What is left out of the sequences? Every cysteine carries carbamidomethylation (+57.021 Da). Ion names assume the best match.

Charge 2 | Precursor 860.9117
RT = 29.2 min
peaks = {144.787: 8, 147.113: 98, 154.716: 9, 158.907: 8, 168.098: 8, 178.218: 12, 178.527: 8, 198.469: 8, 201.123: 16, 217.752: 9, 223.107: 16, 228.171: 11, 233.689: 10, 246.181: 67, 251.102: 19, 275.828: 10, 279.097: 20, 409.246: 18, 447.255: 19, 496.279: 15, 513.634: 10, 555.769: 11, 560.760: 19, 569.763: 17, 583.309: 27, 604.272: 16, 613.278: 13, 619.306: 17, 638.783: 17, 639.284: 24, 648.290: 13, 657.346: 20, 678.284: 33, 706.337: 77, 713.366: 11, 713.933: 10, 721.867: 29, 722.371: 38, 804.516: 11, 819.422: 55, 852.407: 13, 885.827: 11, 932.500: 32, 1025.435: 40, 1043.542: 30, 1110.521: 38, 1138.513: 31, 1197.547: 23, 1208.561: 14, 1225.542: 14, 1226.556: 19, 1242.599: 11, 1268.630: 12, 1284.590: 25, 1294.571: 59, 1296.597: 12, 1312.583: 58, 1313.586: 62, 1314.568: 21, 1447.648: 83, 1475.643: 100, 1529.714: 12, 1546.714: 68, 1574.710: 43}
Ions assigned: 147.113 = y1; 246.181 = y2; 409.246 = y3; 496.279 = y4; 583.309 = y5; 1043.542 = y9; 657.346 = y11 2+; 721.867 = y12 2+; 279.097 = b2; 678.284 = b5; 1025.435 = b8; 1138.513 = b9; 569.763 = b9 2+; 1225.542 = b10; 613.278 = b10 2+; 1312.583 = b11; 1475.643 = b12; 1574.710 = b13; 228.171 = y2-H2O; 560.760 = b9-H2O 2+; 604.272 = b10-H2O 2+; 1294.571 = b11-H2O; 251.102 = a2; 1110.521 = a9; 1197.547 = a10; 1284.590 = a11; 1447.648 = a12; 1546.714 = a13; 852.407 = parent-NH3 2+; 201.123 = SI internal; 722.371 = y12 2+ 13C; 1313.586 = b11 13C
Possible identities: {"YDENRPYSISSYVK": "confident"}
Elemental formula: C77H113N19O26; Share of listed intensity explained: 69%; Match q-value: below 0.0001; Protein match: Peptidase family M1, membrane alanine aminopeptidase (Fjoh_1191, A5FKP8); Organism: Flavobacterium johnsoniae; Measured neutral mass: 1719.809 Da; Residues the ladder does not order: Y1-D2, N4-R5, P6-S8

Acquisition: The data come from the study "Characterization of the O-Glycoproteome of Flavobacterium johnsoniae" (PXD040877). The biological source of the sample is Flavobacterium johnsoniae UW101. Recorded for this sample: strain: UW101; extract: SDS-PAGE gel bands, trypsin digest. Digestion: trypsin. The data come from Orbitrap Fusion Lumos.